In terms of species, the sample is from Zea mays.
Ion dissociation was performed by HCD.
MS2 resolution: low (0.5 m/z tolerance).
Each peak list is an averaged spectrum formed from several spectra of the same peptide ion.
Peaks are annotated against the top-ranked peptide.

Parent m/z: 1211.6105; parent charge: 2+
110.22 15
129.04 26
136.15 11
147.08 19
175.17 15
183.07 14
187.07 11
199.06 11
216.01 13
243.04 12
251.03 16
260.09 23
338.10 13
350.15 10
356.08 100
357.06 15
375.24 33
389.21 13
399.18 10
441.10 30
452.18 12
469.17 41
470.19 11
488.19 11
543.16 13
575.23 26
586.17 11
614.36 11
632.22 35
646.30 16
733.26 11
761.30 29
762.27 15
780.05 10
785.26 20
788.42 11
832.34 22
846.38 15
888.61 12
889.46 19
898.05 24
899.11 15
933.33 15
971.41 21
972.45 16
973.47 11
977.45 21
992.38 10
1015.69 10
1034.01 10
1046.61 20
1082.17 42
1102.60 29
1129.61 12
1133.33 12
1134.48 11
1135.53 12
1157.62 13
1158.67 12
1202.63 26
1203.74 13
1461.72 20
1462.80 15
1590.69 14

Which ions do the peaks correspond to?
147.08  y1
260.09  y2
375.24  y3
488.19  y4
575.23  y5
646.30  y6
846.38  y8
933.33  y9
1046.61  y10
1590.69  y15
977.45  y18++
1034.01  y19++
1102.60  y20++
356.08  b3
469.17  b4
632.22  b5
761.30  b6
832.34  b7
889.46  b8
1133.33  b10
1082.17  b20++
129.04  y1-H2O
243.04  y2-NH3
338.10  b3-H2O
441.10  a4
733.26  a6
1202.63  precursor-H2O++
136.15  immonium Y
357.06  b3 isotope
762.27  b6 isotope
1134.48  b10 isotope

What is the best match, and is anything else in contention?
FAHLYEAGEDKDLSSLASIDLK
Certainty: high
Other candidates: none close

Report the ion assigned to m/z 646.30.
The annotation at m/z 646.30 is y6, which stands for the last 6 residues (ASIDLK), charge 1+.

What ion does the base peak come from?
Ion b3 is the peak at m/z 356.08: the first 3 residues (FAH), charge 1+.

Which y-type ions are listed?
y1, y2, y3, y4, y5, y6, y8, y9, y10, y15, y18, y19 and y20.

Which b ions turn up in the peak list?
b3, b4, b5, b6, b7, b8, b10 and b20.